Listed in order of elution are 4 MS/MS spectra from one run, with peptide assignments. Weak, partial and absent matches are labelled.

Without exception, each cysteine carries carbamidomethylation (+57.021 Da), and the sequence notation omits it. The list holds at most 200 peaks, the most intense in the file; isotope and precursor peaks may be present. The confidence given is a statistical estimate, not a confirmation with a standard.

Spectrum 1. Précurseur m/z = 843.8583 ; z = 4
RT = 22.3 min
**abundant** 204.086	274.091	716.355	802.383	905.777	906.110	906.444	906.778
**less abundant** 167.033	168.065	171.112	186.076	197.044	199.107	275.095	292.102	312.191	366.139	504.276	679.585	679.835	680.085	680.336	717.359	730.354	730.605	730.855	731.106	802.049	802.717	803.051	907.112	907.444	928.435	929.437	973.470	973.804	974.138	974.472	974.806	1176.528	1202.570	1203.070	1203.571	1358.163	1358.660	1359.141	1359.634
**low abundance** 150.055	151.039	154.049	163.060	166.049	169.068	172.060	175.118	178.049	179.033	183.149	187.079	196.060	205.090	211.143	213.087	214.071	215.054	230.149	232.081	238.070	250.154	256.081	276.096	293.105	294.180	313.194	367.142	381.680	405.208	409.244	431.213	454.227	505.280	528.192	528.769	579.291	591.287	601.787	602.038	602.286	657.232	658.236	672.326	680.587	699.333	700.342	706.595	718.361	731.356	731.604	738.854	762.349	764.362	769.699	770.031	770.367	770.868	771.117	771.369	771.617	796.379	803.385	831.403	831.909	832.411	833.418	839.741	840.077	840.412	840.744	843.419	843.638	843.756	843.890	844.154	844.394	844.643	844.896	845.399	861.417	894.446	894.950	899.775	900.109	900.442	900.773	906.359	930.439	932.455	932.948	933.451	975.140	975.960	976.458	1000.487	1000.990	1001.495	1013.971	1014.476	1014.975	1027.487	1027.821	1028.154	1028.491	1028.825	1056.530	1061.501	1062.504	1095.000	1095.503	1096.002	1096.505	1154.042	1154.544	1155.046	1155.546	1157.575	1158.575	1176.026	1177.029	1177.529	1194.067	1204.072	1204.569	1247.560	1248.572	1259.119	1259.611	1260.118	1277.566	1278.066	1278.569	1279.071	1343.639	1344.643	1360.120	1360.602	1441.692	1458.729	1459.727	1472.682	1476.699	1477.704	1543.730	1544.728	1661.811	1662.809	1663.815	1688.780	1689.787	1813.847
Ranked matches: no peptide assigned

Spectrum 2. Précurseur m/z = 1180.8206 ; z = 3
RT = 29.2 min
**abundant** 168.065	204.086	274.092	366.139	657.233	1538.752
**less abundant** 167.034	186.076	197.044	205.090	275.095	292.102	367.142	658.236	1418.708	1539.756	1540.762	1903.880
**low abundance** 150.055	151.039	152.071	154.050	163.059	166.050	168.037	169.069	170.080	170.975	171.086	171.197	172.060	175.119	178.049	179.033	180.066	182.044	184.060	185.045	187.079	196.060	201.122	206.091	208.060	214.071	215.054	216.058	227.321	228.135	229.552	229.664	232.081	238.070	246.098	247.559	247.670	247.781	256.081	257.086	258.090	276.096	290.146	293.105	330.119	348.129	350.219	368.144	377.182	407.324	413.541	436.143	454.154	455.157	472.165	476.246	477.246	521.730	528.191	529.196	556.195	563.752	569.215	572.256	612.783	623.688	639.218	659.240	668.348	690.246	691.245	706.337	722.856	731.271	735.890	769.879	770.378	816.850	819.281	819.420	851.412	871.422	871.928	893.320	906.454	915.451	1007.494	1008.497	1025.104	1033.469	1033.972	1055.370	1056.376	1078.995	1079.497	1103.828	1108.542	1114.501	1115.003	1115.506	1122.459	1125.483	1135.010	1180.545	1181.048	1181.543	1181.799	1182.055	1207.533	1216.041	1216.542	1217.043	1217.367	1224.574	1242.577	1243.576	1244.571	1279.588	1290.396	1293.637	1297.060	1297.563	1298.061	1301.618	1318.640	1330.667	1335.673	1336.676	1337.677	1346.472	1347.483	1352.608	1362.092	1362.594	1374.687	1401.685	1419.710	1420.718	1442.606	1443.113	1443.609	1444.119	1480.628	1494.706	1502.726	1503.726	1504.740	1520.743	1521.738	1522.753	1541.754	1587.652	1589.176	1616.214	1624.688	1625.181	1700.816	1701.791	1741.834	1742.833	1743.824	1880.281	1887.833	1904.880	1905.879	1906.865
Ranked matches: no peptide assigned

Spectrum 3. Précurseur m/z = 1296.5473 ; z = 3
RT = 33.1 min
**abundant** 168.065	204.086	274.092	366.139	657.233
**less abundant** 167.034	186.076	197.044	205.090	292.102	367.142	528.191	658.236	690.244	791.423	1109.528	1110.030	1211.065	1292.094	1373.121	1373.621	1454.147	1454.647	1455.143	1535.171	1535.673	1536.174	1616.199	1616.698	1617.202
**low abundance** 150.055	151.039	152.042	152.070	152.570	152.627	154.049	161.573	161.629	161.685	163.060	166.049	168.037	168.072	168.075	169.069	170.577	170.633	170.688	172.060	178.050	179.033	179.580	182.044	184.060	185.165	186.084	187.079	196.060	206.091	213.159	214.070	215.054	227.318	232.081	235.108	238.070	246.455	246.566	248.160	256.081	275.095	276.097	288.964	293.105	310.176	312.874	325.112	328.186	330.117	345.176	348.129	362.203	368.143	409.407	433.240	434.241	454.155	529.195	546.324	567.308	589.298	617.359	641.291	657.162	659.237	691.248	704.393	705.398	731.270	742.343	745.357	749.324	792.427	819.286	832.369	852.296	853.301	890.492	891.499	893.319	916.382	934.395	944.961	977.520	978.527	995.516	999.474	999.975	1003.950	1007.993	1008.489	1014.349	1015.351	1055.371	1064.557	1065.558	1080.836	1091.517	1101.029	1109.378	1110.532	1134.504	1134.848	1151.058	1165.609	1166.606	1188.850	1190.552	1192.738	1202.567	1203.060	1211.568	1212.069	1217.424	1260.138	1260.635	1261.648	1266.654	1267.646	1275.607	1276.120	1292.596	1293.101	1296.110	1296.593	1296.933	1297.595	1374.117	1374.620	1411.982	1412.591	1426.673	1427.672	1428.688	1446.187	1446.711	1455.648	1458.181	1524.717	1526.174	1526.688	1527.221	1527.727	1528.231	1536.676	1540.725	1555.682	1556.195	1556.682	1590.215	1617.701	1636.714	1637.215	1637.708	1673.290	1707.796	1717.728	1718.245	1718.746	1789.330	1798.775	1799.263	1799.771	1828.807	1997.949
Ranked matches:
* VIDFN[+1872.6505]CTTSSVSSALANTK - 90%
Marked peaks:
- ox HexNAc-2H2O, 168.065
- ox HexNAc-2H2O isotope, 169.069
- a2, 185.165
- ox HexNAc-H2O, 186.076
- ox HexNAc-H2O isotope, 187.079
- ox HexNAc, 204.086
- ox HexNAc isotope, 205.090
- ox HexNAc 2nd isotope, 206.091
- y2, 248.160
- ox NeuAc-H2O, 274.092
- ox NeuAc-H2O isotope, 275.095
- ox NeuAc-H2O 2nd isotope, 276.097
- ox NeuAc, 292.102
- ox NeuAc isotope, 293.105
- b3, 328.186
- int VSSA, 345.176
- y3, 362.203
- ox HexHexNAc, 366.139
- ox HexHexNAc isotope, 367.142
- ox HexHexNAc 2nd isotope, 368.143
- y4, 433.240
- y4 isotope, 434.241
- ox Hex2HexNAc, 528.191
- ox Hex2HexNAc isotope, 529.195
- y5, 546.324
- y6, 617.359
- ox HexHexNAcNeuAc, 657.233
- ox HexHexNAcNeuAc isotope, 658.236
- ox HexHexNAcNeuAc 2nd isotope, 659.237
- y7, 704.393
- y7 isotope, 705.398
- y8, 791.423
- y8 isotope, 792.427
- y9, 890.492
- y9 isotope, 891.499
- y10, 977.520
- y10 isotope, 978.527
- Y0^2, 1007.993
- Y0^2 isotope, 1008.489
- y11, 1064.557
- y11 isotope, 1065.558
- Y1^2, 1109.528
- Y1^2 isotope, 1110.030
- Y1^2 2nd isotope, 1110.532
- y12, 1165.609
- y12 isotope, 1166.606
- Y2^2, 1211.065
- Y2^2 isotope, 1211.568
- Y2^2 2nd isotope, 1212.069
- y13, 1266.654
- Y3^2, 1292.094
- Y3^2 isotope, 1292.596
- Y3^2 2nd isotope, 1293.101
- Y4^2, 1373.121
- Y4^2 isotope, 1373.621
- Y4^2 2nd isotope, 1374.117
- Y4^2 3rd isotope, 1374.620
- y14, 1426.673
- y14 isotope, 1427.672
- y14 2nd isotope, 1428.688
- Y5^2, 1454.147
- Y5^2 isotope, 1454.647
- Y5^2 2nd isotope, 1455.143
- Y5^2 3rd isotope, 1455.648
- y15, 1540.725

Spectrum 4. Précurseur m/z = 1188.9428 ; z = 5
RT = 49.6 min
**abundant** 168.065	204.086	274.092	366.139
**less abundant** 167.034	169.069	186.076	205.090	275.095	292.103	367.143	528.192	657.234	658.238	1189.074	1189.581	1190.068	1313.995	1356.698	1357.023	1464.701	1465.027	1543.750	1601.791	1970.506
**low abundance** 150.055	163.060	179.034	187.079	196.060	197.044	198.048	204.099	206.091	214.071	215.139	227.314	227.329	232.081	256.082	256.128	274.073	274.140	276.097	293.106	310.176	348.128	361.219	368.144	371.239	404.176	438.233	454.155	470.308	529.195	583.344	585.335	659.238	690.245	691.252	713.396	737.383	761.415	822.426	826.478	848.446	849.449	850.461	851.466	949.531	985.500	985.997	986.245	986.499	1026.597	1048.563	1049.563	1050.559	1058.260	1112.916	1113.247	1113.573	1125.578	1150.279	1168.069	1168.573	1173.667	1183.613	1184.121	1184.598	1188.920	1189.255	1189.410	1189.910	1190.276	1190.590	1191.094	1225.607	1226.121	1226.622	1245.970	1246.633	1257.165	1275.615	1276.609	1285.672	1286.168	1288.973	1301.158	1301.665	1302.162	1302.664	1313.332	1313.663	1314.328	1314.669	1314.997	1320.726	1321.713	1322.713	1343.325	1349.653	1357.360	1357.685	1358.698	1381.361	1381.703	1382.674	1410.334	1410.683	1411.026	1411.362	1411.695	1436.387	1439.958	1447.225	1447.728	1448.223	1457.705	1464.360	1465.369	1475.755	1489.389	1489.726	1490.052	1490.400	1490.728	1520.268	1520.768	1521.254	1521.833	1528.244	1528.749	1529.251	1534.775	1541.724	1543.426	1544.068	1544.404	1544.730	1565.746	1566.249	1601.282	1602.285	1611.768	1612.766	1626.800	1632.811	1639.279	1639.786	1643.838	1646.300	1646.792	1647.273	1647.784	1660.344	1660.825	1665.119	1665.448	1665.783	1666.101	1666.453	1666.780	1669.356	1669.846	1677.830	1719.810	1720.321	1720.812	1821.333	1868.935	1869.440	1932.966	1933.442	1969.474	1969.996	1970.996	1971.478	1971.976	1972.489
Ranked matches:
* SSVITLNTNAELFN[+2075.7299]QSDIVAHLLSSSSSVIDALQYK - 90%
Marked peaks:
- ox HexNAc-2H2O, 168.065
- ox HexNAc-2H2O isotope, 169.069
- ox HexNAc-H2O, 186.076
- ox HexNAc-H2O isotope, 187.079
- ox HexNAc, 204.086
- ox HexNAc isotope, 205.090
- int IT, 215.139
- b3-18, 256.128
- ox NeuAc-H2O, 274.092
- b3, 274.140
- ox NeuAc-H2O isotope, 275.095
- ox NeuAc-H2O 2nd isotope, 276.097
- ox NeuAc, 292.103
- ox NeuAc isotope, 293.106
- y2, 310.176
- ox HexHexNAc, 366.139
- ox HexHexNAc isotope, 367.143
- ox HexHexNAc 2nd isotope, 368.144
- y3, 438.233
- ox Hex2HexNAc, 528.192
- ox Hex2HexNAc isotope, 529.195
- ox HexHexNAcNeuAc, 657.234
- ox HexHexNAcNeuAc isotope, 658.238
- ox HexHexNAcNeuAc 2nd isotope, 659.238
- y6, 737.383
- y7, 850.461
- y7 isotope, 851.466
- y8, 949.531
- b22^2, 1184.598
- Y1^3, 1356.698
- Y1^3 isotope, 1357.023
- Y1^3 2nd isotope, 1357.360
- Y1^3 3rd isotope, 1357.685
- b15, 1632.811
- Y0^2, 1932.966

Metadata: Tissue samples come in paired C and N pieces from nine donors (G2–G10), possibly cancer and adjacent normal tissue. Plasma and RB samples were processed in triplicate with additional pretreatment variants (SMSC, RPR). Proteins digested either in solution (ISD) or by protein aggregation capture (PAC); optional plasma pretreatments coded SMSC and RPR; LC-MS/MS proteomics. Recorded for this sample: material: plasma. The protease here was trypsin. Dissociation method: HCD.